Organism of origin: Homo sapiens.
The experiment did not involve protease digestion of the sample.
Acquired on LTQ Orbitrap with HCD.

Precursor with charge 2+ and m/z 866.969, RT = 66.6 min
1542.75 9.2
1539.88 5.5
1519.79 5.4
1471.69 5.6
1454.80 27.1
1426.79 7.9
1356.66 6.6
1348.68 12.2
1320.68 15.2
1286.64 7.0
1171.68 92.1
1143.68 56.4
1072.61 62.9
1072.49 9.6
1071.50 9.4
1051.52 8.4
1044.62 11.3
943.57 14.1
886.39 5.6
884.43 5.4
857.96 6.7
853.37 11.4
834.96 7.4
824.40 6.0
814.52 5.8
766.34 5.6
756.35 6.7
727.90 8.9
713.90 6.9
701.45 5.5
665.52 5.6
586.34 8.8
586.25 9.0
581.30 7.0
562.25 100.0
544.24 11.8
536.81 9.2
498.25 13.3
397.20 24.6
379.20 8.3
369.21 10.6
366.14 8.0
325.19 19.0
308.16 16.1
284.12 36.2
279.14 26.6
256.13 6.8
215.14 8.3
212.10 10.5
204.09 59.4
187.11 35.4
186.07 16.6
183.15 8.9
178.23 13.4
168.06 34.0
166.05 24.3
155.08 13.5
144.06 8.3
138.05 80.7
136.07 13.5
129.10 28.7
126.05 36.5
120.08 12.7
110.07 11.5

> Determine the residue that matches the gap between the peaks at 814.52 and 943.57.
That is a gap of 129.05, so it matches glutamate (E) (residue mass 129.04).

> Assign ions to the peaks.
* 120.08 = F immonium
* 166.05 = y(1)
* 215.14 = y(2)-CH4SO
* 279.14 = y(2)
* 284.12 = int PGE
* 397.20 = int PGEL
* 498.25 = y(5)-CH4SO
* 536.81 = b(9)++
* 544.24 = y(5)-H2O
* 562.25 = y(5)
* 586.34 = b(10)++
* 701.45 = b(6)
* 727.90 = b(13)++
* 814.52 = b(7)
* 857.96 = precursor-H2O++
* 943.57 = b(8)
* 1044.62 = a(9)
* 1072.61 = b(9)
* 1143.68 = a(10)
* 1171.68 = b(10)
* 1426.79 = a(13)
* 1454.80 = b(13)

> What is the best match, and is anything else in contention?
KIGRFVIEEVPGELM[+15.9949]
Chance of being right: 0.99

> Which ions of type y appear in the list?
y1, y2 and y5.